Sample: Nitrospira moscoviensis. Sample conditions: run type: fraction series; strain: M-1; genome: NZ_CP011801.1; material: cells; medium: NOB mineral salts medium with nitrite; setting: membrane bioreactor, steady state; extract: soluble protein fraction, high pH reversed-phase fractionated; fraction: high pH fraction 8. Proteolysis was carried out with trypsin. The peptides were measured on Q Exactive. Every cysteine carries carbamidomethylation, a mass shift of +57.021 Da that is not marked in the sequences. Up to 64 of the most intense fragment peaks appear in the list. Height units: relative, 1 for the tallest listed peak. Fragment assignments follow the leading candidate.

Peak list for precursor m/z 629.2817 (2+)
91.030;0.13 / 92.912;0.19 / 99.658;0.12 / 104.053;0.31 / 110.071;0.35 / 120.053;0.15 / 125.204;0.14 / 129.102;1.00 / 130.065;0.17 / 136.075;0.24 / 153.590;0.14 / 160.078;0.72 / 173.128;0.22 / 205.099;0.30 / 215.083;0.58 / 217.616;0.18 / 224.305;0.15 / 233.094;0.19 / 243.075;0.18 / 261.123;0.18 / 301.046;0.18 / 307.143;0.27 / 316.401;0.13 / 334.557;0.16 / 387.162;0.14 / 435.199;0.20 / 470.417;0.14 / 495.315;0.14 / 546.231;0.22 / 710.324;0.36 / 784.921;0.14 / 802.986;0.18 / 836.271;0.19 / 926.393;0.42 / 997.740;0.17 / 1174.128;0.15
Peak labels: y(2) = 307.143, y(3) = 435.199, y(5) = 710.324, y(7) = 926.393, b(2) = 233.094, y(1)-H2O = 129.102, y(4)-NH3 = 546.231, b(2)-H2O = 215.083, a(2) = 205.099, M immonium = 104.053
Top hit: MTVSEFQQCK
How sure: secure, 99%
PTMs: only the fixed ones
Calculated mass: 1256.5529 Da
Precursor mass error: -3.3 ppm
Intensity explained: 44%
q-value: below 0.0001
Taxon: Nitrospira moscoviensis
Residues the ladder does not order: M1-T2, S4-E5, F6-Q7, C9-K10